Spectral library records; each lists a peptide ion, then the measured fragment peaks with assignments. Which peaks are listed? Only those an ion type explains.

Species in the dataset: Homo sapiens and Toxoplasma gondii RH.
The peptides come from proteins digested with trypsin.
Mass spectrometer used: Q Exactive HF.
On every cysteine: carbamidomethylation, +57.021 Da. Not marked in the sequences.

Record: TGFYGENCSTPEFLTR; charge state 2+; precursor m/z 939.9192
120.081 4 Imm-F
306.146 5 b3
389.251 3 y3
536.321 8 y4
745.389 4 y6-NH3
762.417 58 y6
863.466 17 y7
950.495 43 y8
1092.511 4 y9-H2O
1110.525 48 y9
1224.569 62 y10
1353.621 20 y11
1393.615 11 y12-NH3
1410.632 100 y12
1573.698 27 y13
ID confidence: secure, 99%